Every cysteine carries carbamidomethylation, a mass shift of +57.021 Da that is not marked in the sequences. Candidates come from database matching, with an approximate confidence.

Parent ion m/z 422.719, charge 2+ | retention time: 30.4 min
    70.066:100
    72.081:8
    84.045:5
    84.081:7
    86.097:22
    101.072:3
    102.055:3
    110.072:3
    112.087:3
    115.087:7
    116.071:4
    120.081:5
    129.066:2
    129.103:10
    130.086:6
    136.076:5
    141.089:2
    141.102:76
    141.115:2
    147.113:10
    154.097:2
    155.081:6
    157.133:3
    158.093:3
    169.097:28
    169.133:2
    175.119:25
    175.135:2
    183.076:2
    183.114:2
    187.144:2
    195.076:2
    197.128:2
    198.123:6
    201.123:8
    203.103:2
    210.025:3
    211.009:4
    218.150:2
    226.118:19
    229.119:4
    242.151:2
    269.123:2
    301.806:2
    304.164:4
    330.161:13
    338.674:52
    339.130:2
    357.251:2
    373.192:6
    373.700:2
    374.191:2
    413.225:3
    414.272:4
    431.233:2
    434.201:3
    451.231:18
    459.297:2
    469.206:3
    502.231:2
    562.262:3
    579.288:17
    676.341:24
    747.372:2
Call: PAPQFER
Confidence: 99%
Next best: none in contention
Modifications: none | Elemental formula: C38H57N11O11 | Calculated mass: 843.4239 Da | Intensity explained: 72% | Bond coverage: 6 of 6 | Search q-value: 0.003 | Source protein: Band 4.1-like protein 2 (Epb41l2, O70318) | Position in protein: 528-534 | Species: Mus musculus
Fragment matches:
- imm(P), 70.07
- imm(E-H2O), 84.05
- imm(Q), 101.07
- imm(E), 102.06
- imm(R-NH3), 112.09
- imm(F), 120.08
- a2, 141.10
- y1-NH3, 158.09
- b2, 169.10
- y1, 175.12
- internal PQ-CO, 198.12
- internal PQ, 226.12
- y2, 304.16
- y5-NH3^2+, 330.16
- y5^2+, 338.67
- y6^2+, 374.19
- y3-NH3, 434.20
- y3, 451.23
- internal PQFE, 502.23
- y4-NH3, 562.26
- y4, 579.29
- y5, 676.34
- y6, 747.37

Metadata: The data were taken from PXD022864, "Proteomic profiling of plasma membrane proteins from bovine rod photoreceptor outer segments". The study's record names Bos taurus and Mus musculus. Cleavage enzyme: trypsin. Fragment spectra were generated by HCD and measured on Q Exactive HF.